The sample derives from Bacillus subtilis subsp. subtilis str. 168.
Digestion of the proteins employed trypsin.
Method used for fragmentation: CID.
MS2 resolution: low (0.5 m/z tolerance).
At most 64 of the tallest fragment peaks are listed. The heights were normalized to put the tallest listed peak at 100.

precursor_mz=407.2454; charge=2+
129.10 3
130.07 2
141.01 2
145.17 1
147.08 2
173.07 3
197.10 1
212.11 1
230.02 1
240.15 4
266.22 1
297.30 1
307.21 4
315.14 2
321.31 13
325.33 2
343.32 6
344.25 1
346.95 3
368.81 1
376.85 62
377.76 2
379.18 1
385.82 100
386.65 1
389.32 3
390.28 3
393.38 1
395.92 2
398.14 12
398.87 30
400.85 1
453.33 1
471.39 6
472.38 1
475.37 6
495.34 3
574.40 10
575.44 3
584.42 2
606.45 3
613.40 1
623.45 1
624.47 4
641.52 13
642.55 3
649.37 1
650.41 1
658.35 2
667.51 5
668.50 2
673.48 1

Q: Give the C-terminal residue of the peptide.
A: The residue is lysine (K).

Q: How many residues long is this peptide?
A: 7 residues.

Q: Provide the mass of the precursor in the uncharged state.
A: M = (m/z − 1.00728) × 2 = 812.476 Da.

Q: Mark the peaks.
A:
- y1-H2O, 129.10
- y1, 147.08
- b1, 173.07
- a3, 315.14
- y6^2+, 321.31
- prec-H2O^2+, 398.14
- y6-NH3, 624.47
- y6, 641.52
- y6 isotope, 642.55
- b6, 667.51
- b6 isotope, 668.50

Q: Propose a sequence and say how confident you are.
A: (carb)-EGIKPVK, probability 85%

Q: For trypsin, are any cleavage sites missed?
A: Zero.

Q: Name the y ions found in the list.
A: y1 and y6.

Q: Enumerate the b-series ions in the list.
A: b1 and b6.

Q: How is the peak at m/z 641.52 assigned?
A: Identity of m/z 641.52: y6 - the last 6 residues (GIKPVK), charge 1+.